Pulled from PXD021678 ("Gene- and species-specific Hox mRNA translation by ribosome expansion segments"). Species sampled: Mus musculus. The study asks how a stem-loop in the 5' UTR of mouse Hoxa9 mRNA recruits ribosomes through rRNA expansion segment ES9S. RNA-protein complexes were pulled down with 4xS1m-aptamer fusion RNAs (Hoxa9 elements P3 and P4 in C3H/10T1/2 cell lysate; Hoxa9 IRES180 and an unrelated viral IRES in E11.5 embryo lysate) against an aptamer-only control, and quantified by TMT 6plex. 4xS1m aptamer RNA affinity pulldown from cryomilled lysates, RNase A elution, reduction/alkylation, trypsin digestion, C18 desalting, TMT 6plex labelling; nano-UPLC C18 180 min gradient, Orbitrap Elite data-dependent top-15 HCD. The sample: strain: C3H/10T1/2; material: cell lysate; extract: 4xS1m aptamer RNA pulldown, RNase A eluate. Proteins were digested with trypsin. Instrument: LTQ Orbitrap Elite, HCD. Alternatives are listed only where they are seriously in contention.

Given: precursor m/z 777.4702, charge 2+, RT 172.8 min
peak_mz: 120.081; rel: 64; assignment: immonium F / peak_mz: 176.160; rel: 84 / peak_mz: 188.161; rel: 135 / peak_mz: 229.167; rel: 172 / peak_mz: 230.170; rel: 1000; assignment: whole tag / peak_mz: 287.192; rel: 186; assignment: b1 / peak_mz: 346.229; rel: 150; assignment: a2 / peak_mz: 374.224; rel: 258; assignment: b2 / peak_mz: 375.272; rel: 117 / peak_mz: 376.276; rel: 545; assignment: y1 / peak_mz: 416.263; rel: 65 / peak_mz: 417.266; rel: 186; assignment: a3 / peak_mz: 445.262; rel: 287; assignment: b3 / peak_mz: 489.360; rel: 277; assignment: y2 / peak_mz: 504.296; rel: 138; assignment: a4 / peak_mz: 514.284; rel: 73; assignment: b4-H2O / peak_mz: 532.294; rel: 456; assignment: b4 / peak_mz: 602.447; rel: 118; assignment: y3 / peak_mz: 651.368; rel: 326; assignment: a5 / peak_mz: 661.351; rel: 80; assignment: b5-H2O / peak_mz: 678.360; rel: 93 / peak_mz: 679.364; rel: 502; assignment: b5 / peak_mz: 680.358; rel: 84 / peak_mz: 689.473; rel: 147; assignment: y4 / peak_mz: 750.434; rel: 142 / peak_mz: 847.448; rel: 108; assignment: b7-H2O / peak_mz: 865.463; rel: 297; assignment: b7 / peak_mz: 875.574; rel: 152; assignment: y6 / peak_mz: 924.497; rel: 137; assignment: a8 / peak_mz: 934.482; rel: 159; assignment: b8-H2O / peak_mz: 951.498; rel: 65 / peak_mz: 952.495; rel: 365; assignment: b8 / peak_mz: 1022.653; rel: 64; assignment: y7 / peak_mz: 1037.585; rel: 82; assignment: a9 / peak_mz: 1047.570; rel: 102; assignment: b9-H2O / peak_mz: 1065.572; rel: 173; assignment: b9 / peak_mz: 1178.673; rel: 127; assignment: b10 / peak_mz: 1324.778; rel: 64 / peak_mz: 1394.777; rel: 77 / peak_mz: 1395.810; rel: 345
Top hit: (tmt)-GSASFVSSLLK(tmt) - near certain, 99%
PTMs: a TMT 6/10/11-plex tag on the N-terminus and a TMT 6/10/11-plex tag on K11
Molecular formula: C65[13C]8H122N14[15N]2O20
Calculated monoisotopic mass: 1552.9230 Da
Explained intensity: 82%
Cleavages seen: 9 of 10
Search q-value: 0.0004
Protein match: CDKN2A-interacting protein (Cdkn2aip, Q8BI72)
Residues: 233-243
Taxon: Mus musculus
Precursor neutral mass: 1552.926 Da